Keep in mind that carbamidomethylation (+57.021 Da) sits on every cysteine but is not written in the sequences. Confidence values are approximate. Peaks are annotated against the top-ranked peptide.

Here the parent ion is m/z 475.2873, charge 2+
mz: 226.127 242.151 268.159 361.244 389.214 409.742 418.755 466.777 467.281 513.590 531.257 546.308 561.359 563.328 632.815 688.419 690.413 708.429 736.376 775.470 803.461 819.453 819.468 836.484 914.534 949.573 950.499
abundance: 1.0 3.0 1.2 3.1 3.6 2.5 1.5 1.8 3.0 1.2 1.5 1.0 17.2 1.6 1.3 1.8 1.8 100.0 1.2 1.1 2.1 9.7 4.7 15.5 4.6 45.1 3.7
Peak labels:
m/z 361.244: y2
m/z 561.359: y4
m/z 708.429: y5
m/z 836.484: y6
m/z 418.755: y6++
m/z 242.151: b2
m/z 389.214: b3
m/z 803.461: b6
m/z 690.413: y5-H2O
m/z 819.468: y6-NH3
m/z 409.742: y6-H2O++
m/z 775.470: a6
m/z 466.777: parent-NH3++
m/z 949.573: parent
Ranking:
#1 LQFSLK[hydroxyisobutyryl]K 90%
PTMs: hydroxyisobutyrylation on K6; Mass error: -4.6 ppm; Matched intensity: 86%; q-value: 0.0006; From protein: Transcription factor BTF3 (Btf3, Q64152); Protein positions: 86-92; Taxon: Mus musculus; Observed mass: 948.560 Da; Order taken from the database: S4-L5

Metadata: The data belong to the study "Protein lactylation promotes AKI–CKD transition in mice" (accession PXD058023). The sample was sourced from Mus musculus. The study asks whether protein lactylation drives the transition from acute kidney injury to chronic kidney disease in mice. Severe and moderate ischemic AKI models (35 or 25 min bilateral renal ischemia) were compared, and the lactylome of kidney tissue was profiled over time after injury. The sample: material: kidney. The protease used was trypsin. Instrument: timsTOF Pro. Multiply charged fragments may be listed at their singly charged m/z, since the data were charge-deconvoluted.